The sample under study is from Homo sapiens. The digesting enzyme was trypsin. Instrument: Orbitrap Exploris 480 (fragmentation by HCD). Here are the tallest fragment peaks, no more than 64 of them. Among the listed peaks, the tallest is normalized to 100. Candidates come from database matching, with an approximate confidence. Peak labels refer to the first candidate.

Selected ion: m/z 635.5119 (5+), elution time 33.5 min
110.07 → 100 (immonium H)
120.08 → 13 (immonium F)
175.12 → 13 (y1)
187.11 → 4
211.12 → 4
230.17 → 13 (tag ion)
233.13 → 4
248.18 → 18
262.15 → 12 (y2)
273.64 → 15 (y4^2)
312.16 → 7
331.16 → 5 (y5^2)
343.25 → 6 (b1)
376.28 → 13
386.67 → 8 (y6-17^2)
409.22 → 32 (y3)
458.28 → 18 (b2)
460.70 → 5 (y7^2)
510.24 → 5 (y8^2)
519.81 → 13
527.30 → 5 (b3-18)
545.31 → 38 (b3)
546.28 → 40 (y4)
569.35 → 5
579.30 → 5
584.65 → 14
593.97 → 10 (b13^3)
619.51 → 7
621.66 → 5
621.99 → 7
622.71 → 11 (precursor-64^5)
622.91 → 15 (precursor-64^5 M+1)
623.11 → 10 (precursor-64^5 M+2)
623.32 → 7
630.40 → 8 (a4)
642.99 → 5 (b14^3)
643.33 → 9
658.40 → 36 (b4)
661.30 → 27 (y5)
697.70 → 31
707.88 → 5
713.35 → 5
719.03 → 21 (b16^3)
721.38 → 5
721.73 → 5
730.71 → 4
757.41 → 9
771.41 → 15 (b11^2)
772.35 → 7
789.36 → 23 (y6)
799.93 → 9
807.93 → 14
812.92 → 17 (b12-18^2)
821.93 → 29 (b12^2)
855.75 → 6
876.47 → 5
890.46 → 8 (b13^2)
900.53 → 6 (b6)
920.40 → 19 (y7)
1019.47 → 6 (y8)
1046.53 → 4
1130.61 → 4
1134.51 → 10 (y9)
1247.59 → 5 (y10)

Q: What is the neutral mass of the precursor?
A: The m/z less the proton mass (1.00728), all multiplied by 5, is 3172.523 Da.

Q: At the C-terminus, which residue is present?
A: Arginine, written R.

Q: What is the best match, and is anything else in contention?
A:
1. (tmt)-IDSLLENDRQQTHM(ox)LDVMQDHFSR (high, 99%)

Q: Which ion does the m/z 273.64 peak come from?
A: What appears at m/z 273.64 is y4^2, namely the last 4 residues (HFSR), charge 2+.

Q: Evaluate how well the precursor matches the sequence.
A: A theoretical m/z of 635.5119 puts the error at 0.0 ppm.